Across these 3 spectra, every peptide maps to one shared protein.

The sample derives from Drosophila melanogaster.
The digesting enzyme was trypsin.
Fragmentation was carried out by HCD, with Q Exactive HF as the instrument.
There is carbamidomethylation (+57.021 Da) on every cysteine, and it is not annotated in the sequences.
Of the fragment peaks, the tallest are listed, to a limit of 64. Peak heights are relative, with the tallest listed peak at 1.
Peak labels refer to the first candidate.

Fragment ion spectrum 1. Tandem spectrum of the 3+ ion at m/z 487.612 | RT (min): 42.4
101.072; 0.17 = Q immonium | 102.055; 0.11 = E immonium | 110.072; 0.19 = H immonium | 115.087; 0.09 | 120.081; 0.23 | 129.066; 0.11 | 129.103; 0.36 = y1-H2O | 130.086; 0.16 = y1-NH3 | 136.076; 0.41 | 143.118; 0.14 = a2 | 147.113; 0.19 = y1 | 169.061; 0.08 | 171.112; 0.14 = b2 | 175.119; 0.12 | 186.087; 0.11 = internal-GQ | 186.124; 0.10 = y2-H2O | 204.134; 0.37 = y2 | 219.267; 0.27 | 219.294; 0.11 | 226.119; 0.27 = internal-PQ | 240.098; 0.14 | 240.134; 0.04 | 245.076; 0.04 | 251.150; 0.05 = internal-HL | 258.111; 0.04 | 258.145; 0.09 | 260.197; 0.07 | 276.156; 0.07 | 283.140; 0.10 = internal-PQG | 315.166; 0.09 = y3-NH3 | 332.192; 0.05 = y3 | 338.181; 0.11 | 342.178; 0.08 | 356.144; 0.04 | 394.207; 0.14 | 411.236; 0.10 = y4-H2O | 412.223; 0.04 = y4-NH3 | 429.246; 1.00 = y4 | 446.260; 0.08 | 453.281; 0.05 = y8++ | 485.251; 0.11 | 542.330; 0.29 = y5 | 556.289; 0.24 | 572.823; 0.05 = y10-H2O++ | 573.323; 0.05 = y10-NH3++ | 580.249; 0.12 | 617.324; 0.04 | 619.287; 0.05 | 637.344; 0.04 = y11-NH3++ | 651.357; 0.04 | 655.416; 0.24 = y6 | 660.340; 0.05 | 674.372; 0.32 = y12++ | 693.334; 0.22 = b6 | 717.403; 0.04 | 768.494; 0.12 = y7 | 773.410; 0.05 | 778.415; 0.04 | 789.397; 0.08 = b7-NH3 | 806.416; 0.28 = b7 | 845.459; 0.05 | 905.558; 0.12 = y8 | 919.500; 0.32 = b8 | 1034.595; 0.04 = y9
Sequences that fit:
#1 LGQQEHLILPQGK 99%

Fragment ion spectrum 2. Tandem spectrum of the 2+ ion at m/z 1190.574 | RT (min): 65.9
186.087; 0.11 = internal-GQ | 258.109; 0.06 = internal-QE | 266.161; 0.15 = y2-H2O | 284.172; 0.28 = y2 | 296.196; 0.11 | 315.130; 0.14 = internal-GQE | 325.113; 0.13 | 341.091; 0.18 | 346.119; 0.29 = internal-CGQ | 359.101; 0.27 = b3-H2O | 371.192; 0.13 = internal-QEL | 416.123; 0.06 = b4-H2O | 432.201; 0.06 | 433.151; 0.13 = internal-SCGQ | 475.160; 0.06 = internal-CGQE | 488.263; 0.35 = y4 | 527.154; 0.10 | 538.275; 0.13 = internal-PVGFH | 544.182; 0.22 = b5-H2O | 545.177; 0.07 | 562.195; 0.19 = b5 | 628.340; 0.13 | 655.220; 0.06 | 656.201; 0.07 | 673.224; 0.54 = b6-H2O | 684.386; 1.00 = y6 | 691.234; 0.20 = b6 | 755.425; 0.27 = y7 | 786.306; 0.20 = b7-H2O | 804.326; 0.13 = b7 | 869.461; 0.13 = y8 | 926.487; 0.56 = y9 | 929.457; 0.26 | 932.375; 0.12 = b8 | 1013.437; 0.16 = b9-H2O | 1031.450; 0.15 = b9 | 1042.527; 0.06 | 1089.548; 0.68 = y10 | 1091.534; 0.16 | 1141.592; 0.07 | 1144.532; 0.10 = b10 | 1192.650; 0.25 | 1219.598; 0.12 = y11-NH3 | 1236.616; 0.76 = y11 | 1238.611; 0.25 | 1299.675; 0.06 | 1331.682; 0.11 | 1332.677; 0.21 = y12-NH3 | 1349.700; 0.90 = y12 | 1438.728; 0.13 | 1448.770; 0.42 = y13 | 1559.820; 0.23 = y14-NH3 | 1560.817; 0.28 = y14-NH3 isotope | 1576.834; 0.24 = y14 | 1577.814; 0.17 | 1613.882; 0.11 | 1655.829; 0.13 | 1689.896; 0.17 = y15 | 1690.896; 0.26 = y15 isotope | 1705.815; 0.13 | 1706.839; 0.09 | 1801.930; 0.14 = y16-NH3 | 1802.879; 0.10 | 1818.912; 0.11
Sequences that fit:
#1 ESCGQELQVLFYGNAPVGFHK 99%

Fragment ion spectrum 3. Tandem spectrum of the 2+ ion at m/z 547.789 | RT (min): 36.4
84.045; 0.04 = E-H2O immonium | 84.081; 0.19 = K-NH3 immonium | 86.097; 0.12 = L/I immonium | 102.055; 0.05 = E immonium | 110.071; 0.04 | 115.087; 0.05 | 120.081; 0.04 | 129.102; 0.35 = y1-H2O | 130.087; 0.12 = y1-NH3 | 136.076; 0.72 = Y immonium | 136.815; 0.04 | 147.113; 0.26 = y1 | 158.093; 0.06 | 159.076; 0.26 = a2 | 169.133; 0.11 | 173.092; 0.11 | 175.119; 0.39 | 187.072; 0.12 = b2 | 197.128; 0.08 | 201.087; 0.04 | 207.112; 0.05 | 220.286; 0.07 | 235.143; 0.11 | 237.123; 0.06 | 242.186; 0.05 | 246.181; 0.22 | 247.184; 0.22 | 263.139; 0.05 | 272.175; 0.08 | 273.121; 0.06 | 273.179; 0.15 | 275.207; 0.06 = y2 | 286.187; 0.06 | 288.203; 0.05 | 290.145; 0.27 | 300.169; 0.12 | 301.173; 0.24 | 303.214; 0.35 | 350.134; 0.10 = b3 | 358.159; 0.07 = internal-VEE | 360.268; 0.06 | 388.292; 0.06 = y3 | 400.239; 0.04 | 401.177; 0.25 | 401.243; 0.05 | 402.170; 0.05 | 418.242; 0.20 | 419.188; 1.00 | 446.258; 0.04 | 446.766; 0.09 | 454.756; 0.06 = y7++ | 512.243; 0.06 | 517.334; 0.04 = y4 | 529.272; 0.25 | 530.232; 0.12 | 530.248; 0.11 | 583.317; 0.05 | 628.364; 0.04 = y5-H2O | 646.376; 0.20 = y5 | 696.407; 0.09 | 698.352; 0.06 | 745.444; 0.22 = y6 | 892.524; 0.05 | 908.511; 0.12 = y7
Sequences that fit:
#1 DAYVEELKK 99%

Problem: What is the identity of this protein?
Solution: Large ribosomal subunit protein mL46 (mRpL46, Q9W086).

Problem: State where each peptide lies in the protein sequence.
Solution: DAYVEELKK (105-113), LGQQEHLILPQGK (148-160), ESCGQELQVLFYGNAPVGFHK (177-197).

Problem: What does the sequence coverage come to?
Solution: Coverage: 43 of 258 residues, 17%.